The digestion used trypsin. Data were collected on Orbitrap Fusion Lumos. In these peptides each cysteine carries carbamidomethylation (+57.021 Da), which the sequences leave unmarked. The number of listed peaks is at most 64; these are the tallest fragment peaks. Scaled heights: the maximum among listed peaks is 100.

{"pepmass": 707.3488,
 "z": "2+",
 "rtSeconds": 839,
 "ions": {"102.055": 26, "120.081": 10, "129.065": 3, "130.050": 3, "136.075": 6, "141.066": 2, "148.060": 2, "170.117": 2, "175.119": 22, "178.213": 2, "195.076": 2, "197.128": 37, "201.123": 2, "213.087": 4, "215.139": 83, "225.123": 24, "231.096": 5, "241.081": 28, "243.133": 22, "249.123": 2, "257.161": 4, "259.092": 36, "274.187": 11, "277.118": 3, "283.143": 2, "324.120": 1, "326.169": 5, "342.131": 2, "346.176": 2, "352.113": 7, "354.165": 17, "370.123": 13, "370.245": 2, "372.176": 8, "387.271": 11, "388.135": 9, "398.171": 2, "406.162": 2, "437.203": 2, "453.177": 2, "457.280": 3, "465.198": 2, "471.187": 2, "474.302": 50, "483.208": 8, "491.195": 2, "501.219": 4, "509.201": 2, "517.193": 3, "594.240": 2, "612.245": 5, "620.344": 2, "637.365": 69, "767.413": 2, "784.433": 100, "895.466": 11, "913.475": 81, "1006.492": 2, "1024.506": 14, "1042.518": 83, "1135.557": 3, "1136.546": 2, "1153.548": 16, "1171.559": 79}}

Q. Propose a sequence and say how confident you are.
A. ELEEEFYSLVR (confidence 99%)

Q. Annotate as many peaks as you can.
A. 102.055 -> a1; 120.081 -> imm(F); 136.075 -> imm(Y); 175.119 -> y1; 201.123 -> internal SL; 215.139 -> a2; 225.123 -> b2-H2O; 231.096 -> internal EE-CO; 241.081 -> internal EE-H2O; 243.133 -> b2; 249.123 -> internal EF-CO; 257.161 -> y2-NH3; 259.092 -> internal EE; 274.187 -> y2; 277.118 -> internal EF; 354.165 -> b3-H2O; 370.123 -> internal EEE-H2O; 370.245 -> y3-NH3; 372.176 -> b3; 387.271 -> y3; 388.135 -> internal EEE; 398.171 -> internal FYS; 406.162 -> internal EEF; 457.280 -> y4-NH3; 474.302 -> y4; 483.208 -> b4-H2O; 501.219 -> b4; 612.245 -> b5-H2O; 620.344 -> y5-NH3; 637.365 -> y5; 767.413 -> y6-NH3; 784.433 -> y6; 895.466 -> y7-H2O; 913.475 -> y7; 1024.506 -> y8-H2O; 1042.518 -> y8; 1153.548 -> y9-H2O; 1171.559 -> y9

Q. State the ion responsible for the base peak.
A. m/z 784.433 is labelled y6, which refers to the last 6 residues (FYSLVR), charge 1+.

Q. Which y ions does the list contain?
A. y1, y2, y3, y4, y5, y6, y7, y8 and y9.